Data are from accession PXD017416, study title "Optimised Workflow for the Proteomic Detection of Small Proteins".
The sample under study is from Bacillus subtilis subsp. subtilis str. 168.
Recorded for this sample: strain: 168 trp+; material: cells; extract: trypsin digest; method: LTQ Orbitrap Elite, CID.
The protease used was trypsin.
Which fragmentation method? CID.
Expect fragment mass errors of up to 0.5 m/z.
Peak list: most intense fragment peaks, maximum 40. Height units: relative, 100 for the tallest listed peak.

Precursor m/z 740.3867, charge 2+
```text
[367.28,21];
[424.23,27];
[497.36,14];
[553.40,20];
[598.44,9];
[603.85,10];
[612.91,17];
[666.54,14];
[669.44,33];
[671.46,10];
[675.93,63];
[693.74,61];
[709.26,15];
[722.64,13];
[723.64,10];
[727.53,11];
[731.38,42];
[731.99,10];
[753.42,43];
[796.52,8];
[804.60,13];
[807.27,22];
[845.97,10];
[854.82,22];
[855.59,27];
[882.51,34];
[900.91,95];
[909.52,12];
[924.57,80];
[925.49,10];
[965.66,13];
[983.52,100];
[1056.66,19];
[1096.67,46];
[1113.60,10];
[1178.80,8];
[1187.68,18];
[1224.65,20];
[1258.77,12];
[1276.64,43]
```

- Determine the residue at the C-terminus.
  It is lysine (K).

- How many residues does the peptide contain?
  Number of residues: 14.

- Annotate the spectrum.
  y4 at 424.23 | y5 +E at 553.40 | y6 +L at 666.54 | y7 +S at 753.42 | y8 +E at 882.51 | y9 +T at 983.52 | y10 +L at 1096.67 | y11 +Q at 1224.65 | y11++ at 612.91 | y12++ +I at 669.44 | b5 at 497.36 | b6 +T at 598.44 | b7 +E at 727.53 | b10 +SLE at 1056.66 | b11 +G at 1113.60 | b12 +Y at 1276.64 | y11-H2O++ at 603.85 | b8-H2O at 796.52 | b9-H2O at 909.52 | b12-H2O at 1258.77 | y3 or b4-NH3 at 367.28 | precursor-H2O++ at 731.38

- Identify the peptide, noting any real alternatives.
  AAIQLTESLEGYGK
How sure: confident, 99%

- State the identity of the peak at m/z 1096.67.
  m/z 1096.67: y10, the last 10 residues (LTESLEGYGK), charge 1+.

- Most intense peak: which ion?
  The peak at m/z 983.52 is the ion y9, which here means the last 9 residues (TESLEGYGK), charge 1+.

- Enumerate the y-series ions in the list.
  y4, y5, y6, y7, y8, y9, y10, y11 and y12.